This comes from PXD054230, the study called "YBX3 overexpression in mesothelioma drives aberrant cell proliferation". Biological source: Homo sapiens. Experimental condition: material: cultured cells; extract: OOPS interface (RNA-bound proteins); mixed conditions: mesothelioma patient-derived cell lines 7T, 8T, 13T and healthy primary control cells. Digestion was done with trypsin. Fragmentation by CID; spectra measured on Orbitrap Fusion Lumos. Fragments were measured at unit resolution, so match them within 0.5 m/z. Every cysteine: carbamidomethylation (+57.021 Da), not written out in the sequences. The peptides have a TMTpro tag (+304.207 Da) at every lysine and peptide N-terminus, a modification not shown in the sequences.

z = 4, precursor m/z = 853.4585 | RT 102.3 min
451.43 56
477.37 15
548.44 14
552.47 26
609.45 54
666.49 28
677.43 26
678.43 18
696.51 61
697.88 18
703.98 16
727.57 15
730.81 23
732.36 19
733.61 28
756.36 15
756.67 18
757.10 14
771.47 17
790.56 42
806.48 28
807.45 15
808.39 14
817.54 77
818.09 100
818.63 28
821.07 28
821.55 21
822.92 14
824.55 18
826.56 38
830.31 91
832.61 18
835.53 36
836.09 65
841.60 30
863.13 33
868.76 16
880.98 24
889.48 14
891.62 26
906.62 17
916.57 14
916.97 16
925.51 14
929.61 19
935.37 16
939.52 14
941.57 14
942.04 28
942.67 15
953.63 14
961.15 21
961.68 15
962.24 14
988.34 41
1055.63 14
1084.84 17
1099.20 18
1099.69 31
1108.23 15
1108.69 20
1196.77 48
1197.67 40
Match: SATLLYDQPLQVFTGSSSSSDLISGTK (prob. 90%)
Elemental formula: C138[13C]14H246N32[15N]4O51; Explained intensity: 25%; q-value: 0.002; Species: Homo sapiens; Neutral mass: 3409.805 Da; Order taken from the database: S1-L4, D7-Q8, P9-V12, F13-T14, G15-I23
Peaks accounted for: y1 = 451.43; y2 = 552.47; y3 = 609.45; y4 = 696.51; y15²⁺ = 889.48; y19²⁺ = 1108.23; b4 = 677.43; b5 = 790.56; b6 = 953.63; b8 = 1196.77; b14²⁺ = 941.57; b15-H2O²⁺ = 961.15; b8 13C = 1197.67